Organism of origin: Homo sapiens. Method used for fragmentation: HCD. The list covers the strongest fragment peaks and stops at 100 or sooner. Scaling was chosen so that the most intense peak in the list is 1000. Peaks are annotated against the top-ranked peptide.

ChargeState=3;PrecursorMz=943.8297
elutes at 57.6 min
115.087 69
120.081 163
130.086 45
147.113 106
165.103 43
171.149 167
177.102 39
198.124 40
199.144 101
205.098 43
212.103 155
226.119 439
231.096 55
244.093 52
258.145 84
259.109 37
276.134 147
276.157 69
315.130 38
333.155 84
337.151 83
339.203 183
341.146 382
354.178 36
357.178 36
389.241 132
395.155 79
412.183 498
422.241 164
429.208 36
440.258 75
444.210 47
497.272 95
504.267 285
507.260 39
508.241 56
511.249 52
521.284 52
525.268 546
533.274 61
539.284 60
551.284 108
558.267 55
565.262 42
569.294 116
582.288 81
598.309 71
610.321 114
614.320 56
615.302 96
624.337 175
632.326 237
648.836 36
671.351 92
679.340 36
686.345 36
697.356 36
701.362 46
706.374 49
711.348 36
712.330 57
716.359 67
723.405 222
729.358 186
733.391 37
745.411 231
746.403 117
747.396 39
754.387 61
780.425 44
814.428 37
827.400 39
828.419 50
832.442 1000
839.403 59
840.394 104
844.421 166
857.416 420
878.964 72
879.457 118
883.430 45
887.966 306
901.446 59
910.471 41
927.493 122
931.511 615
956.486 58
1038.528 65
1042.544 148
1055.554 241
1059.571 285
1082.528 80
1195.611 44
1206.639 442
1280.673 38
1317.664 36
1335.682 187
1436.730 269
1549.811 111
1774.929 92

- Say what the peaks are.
  147.113	y1
276.157	y2
389.241	y3
504.267	y4
632.326	y5
745.411	y6
832.442	y7
931.511	y8
1059.571	y9
1206.639	y10
1335.682	y11
1436.730	y12
1549.811	y13
1774.929	y15
887.966	y15++
199.144	b2
539.284	b5
610.321	b6
723.405	b7
780.425	b8
927.493	b9
1055.554	b10
1280.673	b12
130.086	y1-NH3
258.145	y2-H2O
614.320	y5-H2O
615.302	y5-NH3
814.428	y7-H2O
1042.544	y9-NH3
521.284	y9-H2O++
1317.664	y11-H2O
878.964	y15-H2O++
879.457	y15-NH3++
706.374	b7-NH3
910.471	b9-NH3
1038.528	b10-NH3
171.149	a2
177.102	int GF-CO
198.124	int QP-CO
205.098	int GF
212.103	int PN
226.119	int QP
231.096	int TE
244.093	int NE
276.134	int FQ
315.130	int NEA
333.155	int GFQ
339.203	int PQL
341.146	int PNE
354.178	int QPQ
357.178	int LQD
412.183	int PNEA
444.210	int SLQD
525.268	int PNEAI
569.294	int PQLTE
582.288	int PNEAIG
716.359	int PQLTEF
120.081	immonium F

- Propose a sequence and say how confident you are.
  VVPNEAIGFQPQLTEFQVSLQDLEK - confident, 99%

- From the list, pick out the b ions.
  b2, b5, b6, b7, b8, b9, b10 and b12.